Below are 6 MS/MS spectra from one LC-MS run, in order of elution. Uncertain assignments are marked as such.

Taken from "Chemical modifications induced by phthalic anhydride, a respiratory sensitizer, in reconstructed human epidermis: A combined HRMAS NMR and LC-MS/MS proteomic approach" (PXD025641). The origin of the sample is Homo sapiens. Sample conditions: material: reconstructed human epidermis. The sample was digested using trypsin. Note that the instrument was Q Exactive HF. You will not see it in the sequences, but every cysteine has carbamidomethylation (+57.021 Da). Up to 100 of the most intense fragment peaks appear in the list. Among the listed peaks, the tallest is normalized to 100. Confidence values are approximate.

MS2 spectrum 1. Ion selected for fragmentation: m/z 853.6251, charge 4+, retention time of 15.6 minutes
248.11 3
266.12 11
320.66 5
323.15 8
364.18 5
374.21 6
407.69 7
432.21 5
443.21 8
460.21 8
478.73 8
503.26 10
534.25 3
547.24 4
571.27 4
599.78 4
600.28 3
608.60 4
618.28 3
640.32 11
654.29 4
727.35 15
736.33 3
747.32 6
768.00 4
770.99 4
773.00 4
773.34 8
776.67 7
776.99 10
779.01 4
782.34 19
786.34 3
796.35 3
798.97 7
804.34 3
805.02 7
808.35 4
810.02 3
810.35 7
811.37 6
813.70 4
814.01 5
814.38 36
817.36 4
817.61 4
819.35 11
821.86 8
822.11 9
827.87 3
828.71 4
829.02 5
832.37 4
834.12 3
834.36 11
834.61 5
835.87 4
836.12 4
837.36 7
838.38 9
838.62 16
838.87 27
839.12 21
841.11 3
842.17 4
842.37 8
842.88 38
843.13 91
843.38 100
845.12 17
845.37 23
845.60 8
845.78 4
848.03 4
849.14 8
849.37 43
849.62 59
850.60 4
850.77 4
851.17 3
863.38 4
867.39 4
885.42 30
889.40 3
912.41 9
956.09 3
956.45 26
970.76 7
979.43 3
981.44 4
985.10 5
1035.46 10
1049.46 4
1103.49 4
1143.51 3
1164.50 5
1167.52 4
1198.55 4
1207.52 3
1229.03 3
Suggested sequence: AGHGHSAESSR(cit)QSGTHHAENSSGGQAASSHEQAR
Reliability: likely
Fragment ions: 248.11 is b3-H2O | 266.12 is b3 | 320.66 is y5^2 | 323.15 is b4 | 364.18 is y6^2 | 374.21 is y3 | 407.69 is y7^2 | 432.21 is a5 | 443.21 is y8^2 | 460.21 is b5 | 478.73 is y9^2 | 503.26 is y4 | 534.25 is y10-NH3^2 | 547.24 is b6 | 571.27 is y11^2 | 599.78 is y12^2 | 608.60 is y18^3 | 618.28 is b7 | 640.32 is y5 | 654.29 is y19^3 | 727.35 is y6 | 747.32 is b8 | 776.67 is b24^3 | 786.34 is b16-NH3^2 | 808.35 is y16^2 | 814.38 is y7 | 819.35 is b25^3 | 834.36 is b9 | 835.87 is y33^4 | 836.12 is y33^4 iso1 | 849.37 is p-NH3^4 | 849.62 is p-NH3^4 iso1 | 863.38 is b17^2 | 885.42 is y8 | 912.41 is y18^2 | 956.45 is y9 | 1049.46 is y31^3 | 1103.49 is y22^2 | 1164.50 is b24^2 | 1167.52 is y23^2 | 1198.55 is y12

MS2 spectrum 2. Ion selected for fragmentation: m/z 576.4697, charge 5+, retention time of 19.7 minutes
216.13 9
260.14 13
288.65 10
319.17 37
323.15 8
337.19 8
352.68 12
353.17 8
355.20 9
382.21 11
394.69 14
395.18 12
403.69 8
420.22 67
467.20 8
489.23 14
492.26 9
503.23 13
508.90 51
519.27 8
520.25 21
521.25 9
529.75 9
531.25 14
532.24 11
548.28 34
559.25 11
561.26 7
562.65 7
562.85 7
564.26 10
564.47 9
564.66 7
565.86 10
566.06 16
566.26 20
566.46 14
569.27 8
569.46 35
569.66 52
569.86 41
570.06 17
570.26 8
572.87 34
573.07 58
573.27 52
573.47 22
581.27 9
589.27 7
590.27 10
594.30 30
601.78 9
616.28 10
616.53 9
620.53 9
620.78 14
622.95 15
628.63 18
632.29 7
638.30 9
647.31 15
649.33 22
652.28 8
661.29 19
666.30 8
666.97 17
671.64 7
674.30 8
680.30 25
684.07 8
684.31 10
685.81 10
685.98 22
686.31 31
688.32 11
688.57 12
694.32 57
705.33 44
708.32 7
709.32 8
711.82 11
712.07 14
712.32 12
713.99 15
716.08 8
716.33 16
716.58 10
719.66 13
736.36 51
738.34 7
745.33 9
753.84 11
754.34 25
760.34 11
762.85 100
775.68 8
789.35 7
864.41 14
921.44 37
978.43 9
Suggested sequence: QGTIHGQTGDTTR(cit)HGQSGHGQSTQTGSR
Reliability: possible
Also possible: QGTIHGQTGDTTRHGQSGHGQSTQTGSR isolated at M+1 - unlikely
Either deamidation, or the instrument picked a heavier isotope.
Fragment ions, assuming the first: 260.14 is b5-H2O^2 | 288.65 is b6-H2O^2 | 319.17 is y3 | 323.15 is int(HGQ) | 352.68 is b7-H2O^2 | 353.17 is b7-NH3^2 | 382.21 is b4-H2O | 403.69 is b8-NH3^2 | 420.22 is y4 | 489.23 is b10-H2O^2 | 508.90 is y15^3 | 519.27 is b5-H2O | 520.25 is b5-NH3 | 529.75 is y10^2 | 531.25 is y5-NH3 | 548.28 is y5 | 561.26 is y16^3 | 572.87 is p-H2O^5 | 573.07 is p-NH3^5 | 573.27 is p-NH3^5 iso1 | 573.47 is p-NH3^5 iso2 | 590.27 is b12-H2O^2 | 594.30 is b6 | 601.78 is y12^2 | 628.63 is y18^3 | 649.33 is y6 | 666.97 is y19^3 | 685.81 is y14-NH3^2 | 685.98 is y20^3 | 686.31 is y20^3 iso1 | 694.32 is y14^2 | 705.33 is b7-NH3 | 719.66 is y21^3 | 736.36 is y7 | 753.84 is y15-H2O^2 | 754.34 is y15-NH3^2 | 762.85 is y15^2 | 864.41 is y8 | 921.44 is y9 | 978.43 is b10-NH3

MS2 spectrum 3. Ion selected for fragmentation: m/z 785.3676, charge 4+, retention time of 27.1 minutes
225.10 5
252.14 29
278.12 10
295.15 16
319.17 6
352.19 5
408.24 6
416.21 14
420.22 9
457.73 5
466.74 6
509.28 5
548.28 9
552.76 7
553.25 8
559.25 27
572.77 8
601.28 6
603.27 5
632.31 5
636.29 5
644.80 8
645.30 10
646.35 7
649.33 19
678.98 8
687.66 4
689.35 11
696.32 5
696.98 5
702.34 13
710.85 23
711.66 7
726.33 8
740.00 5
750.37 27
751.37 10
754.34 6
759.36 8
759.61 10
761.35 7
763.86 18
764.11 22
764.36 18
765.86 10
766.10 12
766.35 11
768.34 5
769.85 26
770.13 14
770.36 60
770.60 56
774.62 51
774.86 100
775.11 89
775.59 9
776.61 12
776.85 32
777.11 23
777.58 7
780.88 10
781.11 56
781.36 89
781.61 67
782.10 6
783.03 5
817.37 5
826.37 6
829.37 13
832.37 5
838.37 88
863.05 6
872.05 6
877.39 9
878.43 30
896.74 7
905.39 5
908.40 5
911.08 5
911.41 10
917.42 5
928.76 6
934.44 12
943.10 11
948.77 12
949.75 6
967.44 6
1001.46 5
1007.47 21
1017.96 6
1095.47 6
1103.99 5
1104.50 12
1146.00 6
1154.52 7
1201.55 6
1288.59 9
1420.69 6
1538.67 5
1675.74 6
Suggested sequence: HRITHGQ(deam)TGDTTRHSYSGHEQTTQTGSR isolated at M+1
Reliability: probable
Fragment ions: 319.17 is y3 | 416.21 is b7^2 | 420.22 is y4 | 457.73 is b8-H2O^2 | 466.74 is b8^2 | 548.28 is y5 | 552.76 is b10^2 | 559.25 is y15^3 | 572.77 is y10^2 | 601.28 is y11^2 | 632.31 is y6-NH3 | 644.80 is y12^2 | 645.30 is b12-NH3^2 | 649.33 is y6 | 726.33 is y13^2 | 750.37 is y7 | 769.85 is y14^2 | 829.37 is y15-H2O^2 | 838.37 is y15^2 | 877.39 is y24^3 | 878.43 is y8 | 911.08 is y25^3 | 911.41 is y25^3 iso1 | 948.77 is y26^3 | 1007.47 is y9 | 1201.55 is y11 | 1288.59 is y12 | 1538.67 is y14 | 1675.74 is y15

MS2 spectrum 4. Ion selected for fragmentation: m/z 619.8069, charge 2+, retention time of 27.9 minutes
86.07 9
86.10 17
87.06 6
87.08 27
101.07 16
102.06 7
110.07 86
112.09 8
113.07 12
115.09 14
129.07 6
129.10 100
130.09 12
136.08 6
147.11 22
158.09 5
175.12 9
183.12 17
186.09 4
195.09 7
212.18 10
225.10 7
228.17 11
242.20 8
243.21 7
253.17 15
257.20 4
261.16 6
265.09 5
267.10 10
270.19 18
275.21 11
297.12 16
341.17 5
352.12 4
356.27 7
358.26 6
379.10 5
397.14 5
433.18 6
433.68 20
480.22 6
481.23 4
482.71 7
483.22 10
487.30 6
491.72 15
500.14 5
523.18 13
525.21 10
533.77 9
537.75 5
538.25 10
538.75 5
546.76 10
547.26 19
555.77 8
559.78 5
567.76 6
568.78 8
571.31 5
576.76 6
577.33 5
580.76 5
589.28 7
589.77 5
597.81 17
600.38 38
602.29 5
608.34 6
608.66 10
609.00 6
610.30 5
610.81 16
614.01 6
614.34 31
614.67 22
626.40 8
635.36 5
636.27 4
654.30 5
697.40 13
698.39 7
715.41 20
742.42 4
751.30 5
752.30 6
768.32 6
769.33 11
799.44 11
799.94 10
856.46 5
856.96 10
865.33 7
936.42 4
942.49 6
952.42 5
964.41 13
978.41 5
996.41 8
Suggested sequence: LRAEIDNVKK with an iron(III) ion in place of three protons (+52.911 Da); the site is not settled
Reliability: probable
Fragment ions: 86.10 is imm. L/I | 87.06 is imm. N | 112.09 is imm. R-NH3 | 129.10 is y1-H2O | 130.09 is y1-NH3 | 147.11 is y1 | 242.20 is a2 | 253.17 is b2-NH3 | 270.19 is b2 | 275.21 is y2 | 356.27 is y3-H2O | 433.18 is b7^2 | 482.71 is b8^2 | 523.18 is b4 | 537.75 is b9-H2O^2 | 538.25 is b9-NH3^2 | 546.76 is b9^2 | 610.81 is p-H2O^2 | 636.27 is b5 | 751.30 is b6 | 865.33 is b7 | 936.42 is a8 | 952.42 is y8-NH3 | 964.41 is b8

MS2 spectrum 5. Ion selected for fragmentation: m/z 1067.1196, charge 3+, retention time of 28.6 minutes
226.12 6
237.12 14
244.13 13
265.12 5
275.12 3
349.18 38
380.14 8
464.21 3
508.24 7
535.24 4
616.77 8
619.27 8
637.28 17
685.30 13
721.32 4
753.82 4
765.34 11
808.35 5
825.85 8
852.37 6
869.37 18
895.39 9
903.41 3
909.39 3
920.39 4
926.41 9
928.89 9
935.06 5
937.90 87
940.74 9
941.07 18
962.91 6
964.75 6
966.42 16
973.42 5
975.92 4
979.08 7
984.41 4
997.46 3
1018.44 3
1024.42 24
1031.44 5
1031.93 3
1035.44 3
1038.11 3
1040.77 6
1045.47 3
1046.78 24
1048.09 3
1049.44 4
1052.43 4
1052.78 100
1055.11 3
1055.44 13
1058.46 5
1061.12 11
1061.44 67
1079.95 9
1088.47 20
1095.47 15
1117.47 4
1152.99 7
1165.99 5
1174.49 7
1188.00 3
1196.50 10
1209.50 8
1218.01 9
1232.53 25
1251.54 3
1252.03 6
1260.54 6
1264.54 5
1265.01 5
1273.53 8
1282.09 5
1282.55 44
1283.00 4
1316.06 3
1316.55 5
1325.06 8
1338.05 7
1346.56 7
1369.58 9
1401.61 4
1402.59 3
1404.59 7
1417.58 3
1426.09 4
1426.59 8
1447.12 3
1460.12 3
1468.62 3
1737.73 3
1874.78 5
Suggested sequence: TYDKEQSGDGSR(cit)HSGSHHHEASSWADSSR
Reliability: probable
Fragment ions: 237.12 is a2 | 244.13 is int(DK) | 265.12 is b2 | 275.12 is int(HH) | 349.18 is y3 | 380.14 is b3 | 464.21 is y4 | 508.24 is b4 | 535.24 is y5 | 616.77 is y11^2 | 619.27 is b5-H2O | 637.28 is b5 | 685.30 is y12^2 | 721.32 is y6 | 753.82 is y13^2 | 765.34 is b6 | 808.35 is y7 | 825.85 is y15^2 | 852.37 is b7 | 869.37 is y16^2 | 895.39 is y8 | 909.39 is b8 | 928.89 is y17-H2O^2 | 937.90 is y17^2 | 940.74 is y26^3 | 941.07 is y26^3 iso1 | 966.42 is y9 | 979.08 is y27^3 | 984.41 is b18^2 | 1024.42 is b9 | 1061.44 is p-NH3^3 | 1079.95 is y20-NH3^2 | 1088.47 is y20^2 | 1095.47 is y10 | 1117.47 is b20^2 | 1152.99 is b21^2 | 1165.99 is y22-NH3^2 | 1174.49 is y22^2 | 1196.50 is b22^2 | 1209.50 is y23-NH3^2 | 1218.01 is y23^2 | 1232.53 is y11 | 1273.53 is y24-NH3^2 | 1338.05 is y25-NH3^2 | 1346.56 is y25^2 | 1369.58 is y12 | 1401.61 is y26-H2O^2 | 1417.58 is b26-NH3^2 | 1426.09 is b26^2 | 1426.59 is b26^2 iso1 | 1737.73 is y16 | 1874.78 is y17

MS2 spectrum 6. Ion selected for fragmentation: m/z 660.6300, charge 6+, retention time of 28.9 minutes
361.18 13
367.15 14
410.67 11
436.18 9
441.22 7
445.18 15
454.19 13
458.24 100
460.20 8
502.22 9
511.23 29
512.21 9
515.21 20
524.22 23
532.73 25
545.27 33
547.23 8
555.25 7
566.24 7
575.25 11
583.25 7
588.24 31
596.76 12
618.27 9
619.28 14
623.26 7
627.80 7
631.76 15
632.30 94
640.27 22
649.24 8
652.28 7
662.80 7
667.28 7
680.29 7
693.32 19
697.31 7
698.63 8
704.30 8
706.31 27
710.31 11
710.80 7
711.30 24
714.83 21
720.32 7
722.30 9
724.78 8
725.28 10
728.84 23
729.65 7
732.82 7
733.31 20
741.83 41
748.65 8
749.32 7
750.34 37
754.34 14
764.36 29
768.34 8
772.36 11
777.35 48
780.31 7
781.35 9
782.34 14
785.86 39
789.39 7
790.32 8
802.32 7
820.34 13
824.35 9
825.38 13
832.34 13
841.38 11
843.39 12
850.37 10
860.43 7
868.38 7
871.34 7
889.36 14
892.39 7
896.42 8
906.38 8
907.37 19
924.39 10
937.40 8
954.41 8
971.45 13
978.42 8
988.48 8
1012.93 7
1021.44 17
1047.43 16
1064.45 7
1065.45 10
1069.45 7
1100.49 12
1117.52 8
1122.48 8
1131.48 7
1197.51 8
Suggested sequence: AGHGHSADSSRQSGTPHAETSSGGQAASSHEQ(deam)ARSSPGER isolated at M+1
Reliability: probable
Fragment ions: 361.18 is y3 | 367.15 is b8^2 | 410.67 is b9^2 | 445.18 is b10-H2O^2 | 454.19 is b10^2 | 458.24 is y4 | 545.27 is y5 | 547.23 is b6 | 618.27 is b7 | 619.28 is y11-NH3^2 | 627.80 is y11^2 | 632.30 is y6 | 662.80 is y12-NH3^2 | 706.31 is y13-NH3^2 | 710.31 is b15-NH3^2 | 714.83 is y13^2 | 733.31 is b8 | 741.83 is y14-NH3^2 | 750.34 is y14^2 | 777.35 is y15-NH3^2 | 785.86 is y15^2 | 802.32 is b9-H2O | 820.34 is b9 | 841.38 is y25^3 | 889.36 is b10-H2O | 907.37 is b10 | 971.45 is y9-NH3 | 988.48 is y9 | 1021.44 is b21-NH3^2 | 1064.45 is b22-H2O^2 | 1100.49 is y10-NH3 | 1117.52 is y10